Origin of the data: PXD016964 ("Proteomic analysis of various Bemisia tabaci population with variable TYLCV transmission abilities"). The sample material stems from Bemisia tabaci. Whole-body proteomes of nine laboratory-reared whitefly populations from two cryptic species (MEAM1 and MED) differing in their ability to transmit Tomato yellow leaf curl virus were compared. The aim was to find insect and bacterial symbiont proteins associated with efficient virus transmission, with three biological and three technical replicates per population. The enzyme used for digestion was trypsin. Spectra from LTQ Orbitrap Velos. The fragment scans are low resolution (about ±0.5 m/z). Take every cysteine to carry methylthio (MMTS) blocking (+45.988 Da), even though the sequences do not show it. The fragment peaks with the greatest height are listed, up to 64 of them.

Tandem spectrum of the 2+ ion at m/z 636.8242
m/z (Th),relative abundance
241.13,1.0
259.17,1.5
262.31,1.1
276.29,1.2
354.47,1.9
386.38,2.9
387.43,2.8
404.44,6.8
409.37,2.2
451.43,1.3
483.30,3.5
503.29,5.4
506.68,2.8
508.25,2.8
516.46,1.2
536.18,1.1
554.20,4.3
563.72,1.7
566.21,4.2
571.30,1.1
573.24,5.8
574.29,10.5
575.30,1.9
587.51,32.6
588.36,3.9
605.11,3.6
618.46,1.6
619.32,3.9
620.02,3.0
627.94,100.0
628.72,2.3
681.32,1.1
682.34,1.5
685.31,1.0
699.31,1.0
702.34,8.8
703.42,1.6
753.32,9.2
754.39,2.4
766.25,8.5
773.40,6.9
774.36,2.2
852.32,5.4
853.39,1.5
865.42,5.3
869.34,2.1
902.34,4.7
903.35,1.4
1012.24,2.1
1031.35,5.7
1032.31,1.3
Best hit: QLEEAQAVQEK
Probability correct: 0.99
Chemical formula: C53H89N15O21
Theoretical neutral mass: 1271.6357 Da
Precursor mass error: -1.5 ppm
Matched intensity: 61%
Bonds covered: 7 of 10
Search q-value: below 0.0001
Order taken from the database: Q1-L2, Q9-K11
Peaks accounted for: y4+ at 503.29; y5+ at 574.29; y6+ at 702.34; y7+ at 773.40; y8+ at 902.34; y9+ at 1031.35; b6+ at 699.31; b8+ at 869.34; b4-NH3+ at 483.30; b5-NH3+ at 554.20; b7-NH3+ at 753.32; b8-NH3+ at 852.32; precursor-H2O++ at 627.94; y5+ 13C at 575.30; y6+ 13C at 703.42; b7-NH3+ 13C at 754.39; y7+ 13C at 774.36; b8-NH3+ 13C at 853.39; y8+ 13C at 903.35; y9+ 13C at 1032.31